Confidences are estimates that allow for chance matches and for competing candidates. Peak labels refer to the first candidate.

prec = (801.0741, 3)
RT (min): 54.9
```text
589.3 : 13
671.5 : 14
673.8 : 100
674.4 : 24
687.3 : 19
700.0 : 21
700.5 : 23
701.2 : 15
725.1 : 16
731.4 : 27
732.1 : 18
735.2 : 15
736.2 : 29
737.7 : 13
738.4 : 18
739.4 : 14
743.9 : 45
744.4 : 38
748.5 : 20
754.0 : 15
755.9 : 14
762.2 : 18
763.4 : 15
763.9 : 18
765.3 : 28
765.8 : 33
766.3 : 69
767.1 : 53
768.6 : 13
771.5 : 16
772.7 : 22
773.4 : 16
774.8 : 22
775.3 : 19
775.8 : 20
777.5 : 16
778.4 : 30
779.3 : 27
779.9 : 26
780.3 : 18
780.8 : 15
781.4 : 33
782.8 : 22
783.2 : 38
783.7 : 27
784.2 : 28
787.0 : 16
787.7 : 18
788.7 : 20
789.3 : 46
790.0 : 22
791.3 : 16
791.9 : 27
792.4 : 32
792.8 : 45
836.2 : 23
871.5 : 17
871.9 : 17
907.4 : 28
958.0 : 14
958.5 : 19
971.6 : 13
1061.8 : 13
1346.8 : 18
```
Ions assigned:
589.3,y5
731.4,y7 +AA
871.5,b16 2+
836.2,b15 2+ or y16 2+
Putative peptide: NKEDKDMAAPELQSLAATALER
Assignment confidence: good
Next best: none found
Mass error: +2.1 ppm; Explained intensity: 5%; Bond coverage: 3 of 21; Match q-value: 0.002

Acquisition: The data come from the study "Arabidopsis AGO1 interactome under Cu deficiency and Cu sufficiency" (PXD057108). Source species: Arabidopsis thaliana. Experimental condition: strain: Col-0; material: seedlings; time: 12 days growth; extract: Strep-Tactin affinity purification of TST-AGO1 complexes. Peptides were produced with trypsin as the protease. Setup: Orbitrap Fusion, CID. The fragment scans are low resolution (about ±0.5 m/z).